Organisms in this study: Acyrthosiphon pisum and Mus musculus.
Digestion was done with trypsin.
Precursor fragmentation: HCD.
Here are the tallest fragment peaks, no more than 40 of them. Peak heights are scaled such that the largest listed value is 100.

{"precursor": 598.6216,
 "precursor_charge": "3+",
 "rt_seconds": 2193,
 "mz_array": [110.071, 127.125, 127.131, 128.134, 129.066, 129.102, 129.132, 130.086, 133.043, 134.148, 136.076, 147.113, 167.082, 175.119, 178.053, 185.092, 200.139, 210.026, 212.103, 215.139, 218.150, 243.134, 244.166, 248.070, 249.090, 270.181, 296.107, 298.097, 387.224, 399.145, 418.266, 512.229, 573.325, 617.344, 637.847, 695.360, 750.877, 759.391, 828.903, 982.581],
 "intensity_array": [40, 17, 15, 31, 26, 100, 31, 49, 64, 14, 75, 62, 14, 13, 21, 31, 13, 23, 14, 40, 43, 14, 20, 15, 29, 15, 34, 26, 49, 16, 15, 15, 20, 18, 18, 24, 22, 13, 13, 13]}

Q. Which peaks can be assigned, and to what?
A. 110.071 Imm-H, 129.102 y1-H2O, 130.086 y1-NH3, 136.076 Imm-Y, 147.113 y1, 200.139 y2-H2O, 218.150 y2, 249.090 a2, 418.266 y4, 573.325 y10++, 637.847 y11++, 695.360 y12++, 750.877 y13-NH3++, 759.391 y13++, 982.581 y9

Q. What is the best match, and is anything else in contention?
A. M[Oxidation]EQDEYALRSHSLAK
Conf.: almost certain, 99%